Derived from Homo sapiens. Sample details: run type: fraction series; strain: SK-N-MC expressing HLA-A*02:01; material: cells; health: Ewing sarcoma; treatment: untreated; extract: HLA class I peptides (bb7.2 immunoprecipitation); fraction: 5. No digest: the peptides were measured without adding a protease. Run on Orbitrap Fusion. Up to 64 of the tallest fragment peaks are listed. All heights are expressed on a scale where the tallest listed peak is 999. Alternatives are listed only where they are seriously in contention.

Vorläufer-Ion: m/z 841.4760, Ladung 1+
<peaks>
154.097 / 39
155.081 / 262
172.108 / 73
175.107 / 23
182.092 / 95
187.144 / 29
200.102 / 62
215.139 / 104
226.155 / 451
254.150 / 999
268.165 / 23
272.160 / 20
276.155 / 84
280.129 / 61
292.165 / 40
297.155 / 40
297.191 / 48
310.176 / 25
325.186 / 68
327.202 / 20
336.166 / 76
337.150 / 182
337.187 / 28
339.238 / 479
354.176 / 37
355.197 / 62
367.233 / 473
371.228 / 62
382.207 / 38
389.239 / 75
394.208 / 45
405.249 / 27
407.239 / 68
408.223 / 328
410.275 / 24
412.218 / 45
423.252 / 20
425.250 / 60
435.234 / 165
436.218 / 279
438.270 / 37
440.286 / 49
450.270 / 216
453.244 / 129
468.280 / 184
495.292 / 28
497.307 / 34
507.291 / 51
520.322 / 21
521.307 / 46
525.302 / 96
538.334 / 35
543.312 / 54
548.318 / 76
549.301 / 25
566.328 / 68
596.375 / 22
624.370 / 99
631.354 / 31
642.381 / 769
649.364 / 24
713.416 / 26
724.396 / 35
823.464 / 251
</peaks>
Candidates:
* QAPGVITGV | secure
PTMs: none
Molecular formula: C37H64N10O12
Monoisotopic mass: 840.4705 Da
Precursor mass error: -2.1 ppm
Intensity explained: 61%
Bonds covered: 8 of 8
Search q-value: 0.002
Observed mass: 840.469 Da
Identified fragments: 172.108 = a2; 175.107 = y2; 200.102 = b2; 254.150 = internal PGV; 272.160 = internal ITG; 276.155 = y3; 297.155 = b3; 325.186 = internal APGV; 336.166 = b4-H2O; 337.150 = b4-NH3; 354.176 = b4; 367.233 = internal PGVI; 371.228 = y4-H2O; 389.239 = y4; 425.250 = a5; 435.234 = b5-H2O; 436.218 = b5-NH3; 453.244 = b5; 468.280 = internal PGVIT; 525.302 = internal PGVITG; 538.334 = a6; 548.318 = b6-H2O; 549.301 = b6-NH3; 566.328 = b6; 624.370 = y7-H2O; 642.381 = y7; 649.364 = b7-H2O; 713.416 = y8; 724.396 = b8; 823.464 = precursor-H2O